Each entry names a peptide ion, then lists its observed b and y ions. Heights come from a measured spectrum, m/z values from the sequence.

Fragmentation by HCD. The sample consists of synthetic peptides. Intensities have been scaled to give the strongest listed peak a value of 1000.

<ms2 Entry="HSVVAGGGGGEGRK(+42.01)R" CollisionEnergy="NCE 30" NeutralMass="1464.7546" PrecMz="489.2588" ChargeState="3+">
<mz>664.855 571.805 621.339 522.271 225.098 486.752 279.677 324.167 423.235 175.119 494.272 558.347 458.241</mz>
<intensity>1000 570 540 290 220 130 70 60 40 30 30 20 10</intensity>
<ion>"y14++" "y12++" "y13++" "y11++" "b2" "y10++" "y4++" "b3" "b4" "y1" "b5" "y4" "y9++"</ion>
</ms2>

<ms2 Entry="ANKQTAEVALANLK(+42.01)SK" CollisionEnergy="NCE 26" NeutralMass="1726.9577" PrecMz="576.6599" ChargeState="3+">
<mz>702.414 815.499 631.377 886.536 913.474 743.368 457.241 421.722 404.250 842.437 517.334 372.188 408.253 513.783 234.145 614.326 443.771 985.604 186.087 771.946 1026.558 147.113 351.711 493.306 543.289 549.301 662.865 316.192 442.241 606.323 1114.647 307.666 314.182 1097.595</mz>
<intensity>1000 600 550 400 350 310 300 280 180 180 130 110 110 110 80 80 60 60 40 40 40 30 30 30 30 30 30 20 20 20 20 10 10 10</intensity>
<ion>"y6" "y7" "y5" "y8" "b9" "b7" "b9++" "b8++" "y3" "b8" "y4" "b7++" "y7++" "b10++" "y2" "b6" "y8++" "y9" "b2" "y14++" "b10" "y1" "y6++" "y9++" "b5" "b11++" "b13++" "y5++" "b4" "b12++" "y10" "b6++" "b3" "b11"</ion>
</ms2>

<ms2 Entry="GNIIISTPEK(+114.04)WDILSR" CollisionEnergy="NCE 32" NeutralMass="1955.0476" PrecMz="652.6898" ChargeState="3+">
<mz>629.333 172.072 285.156 1257.659 789.425 679.857 603.346 488.319 375.235 398.240 779.915 1031.563 1445.738 262.151 723.373 1160.606 175.119 836.457 516.285 1358.706 511.324 580.807 791.417</mz>
<intensity>1000 400 360 280 220 200 150 130 100 100 100 90 80 70 70 50 40 40 30 30 20 10 10</intensity>
<ion>"y9++" "b2" "b3" "y9" "y6" "y10++" "y5" "y4" "y3" "b4" "y12++" "y7" "y11" "y2" "y11++" "y8" "y1" "y13++" "y7++" "y10" "b5" "y8++" "b13++"</ion>
</ms2>

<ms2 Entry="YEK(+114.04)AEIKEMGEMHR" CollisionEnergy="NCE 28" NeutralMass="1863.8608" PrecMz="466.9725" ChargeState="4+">
<mz>524.926 377.520 443.218 629.282 312.178 509.234 665.816 565.776 293.113 444.213 222.113 630.297 760.323 567.940 889.365 175.119 735.331 535.251 572.261 445.186 380.665 156.593 711.832 848.415 339.825 647.311 553.280 618.800 303.648 315.145</mz>
<intensity>1000 660 610 530 510 510 500 420 410 410 400 330 300 290 290 260 240 210 210 190 160 120 110 100 90 80 70 60 50 40</intensity>
<ion>"y12+++" "y9+++" "y3" "y5" "y2" "y8++" "y11++" "y9++" "b2" "y11+++" "y3++" "y10++" "y6" "y13+++" "y7" "y1" "b5" "b3" "y4" "y7++" "y6++" "y2++" "b11++" "b6" "y8+++" "b10++" "b8++" "b9++" "b4++" "y5++"</ion>
</ms2>

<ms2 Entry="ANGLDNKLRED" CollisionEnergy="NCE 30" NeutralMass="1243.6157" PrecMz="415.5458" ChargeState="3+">
<mz>530.275 532.273 387.709 445.222 587.297 419.188 889.437 660.367 774.410 134.045 186.087 501.764 330.687</mz>
<intensity>1000 936 774 677 613 452 452 290 290 258 226 194 97</intensity>
<ion>"y9++" "y4" "y6++" "y7++" "y10++" "y3" "y7" "y5" "y6" "y1" "b2" "y8++" "y5++"</ion>
</ms2>

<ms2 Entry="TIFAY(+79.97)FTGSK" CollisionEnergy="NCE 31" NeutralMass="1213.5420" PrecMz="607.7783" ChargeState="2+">
<mz>1000.418 853.349 500.712 215.139 782.312 392.214 539.282 291.166 362.207 147.113 234.145 427.178</mz>
<intensity>1000 380 340 300 260 110 110 70 40 30 20 20</intensity>
<ion>"y8" "y7" "y8++" "b2" "y6" "y4" "y5" "y3" "b3" "y1" "y2" "y7++"</ion>
</ms2>

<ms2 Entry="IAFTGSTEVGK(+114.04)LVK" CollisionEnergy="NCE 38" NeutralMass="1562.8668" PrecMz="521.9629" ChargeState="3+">
<mz>658.425 757.493 185.128 147.113 886.536 1131.637 601.403 359.265 987.583 246.181 1074.615 1232.684 332.197 301.205 490.266 616.846</mz>
<intensity>1000 620 420 310 300 300 230 220 220 150 120 110 50 30 30 30</intensity>
<ion>"y5" "y6" "b2" "y1" "y7" "y10" "y4" "y3" "y8" "y2" "y9" "y11" "b3" "y4++" "b5" "y11++"</ion>
</ms2>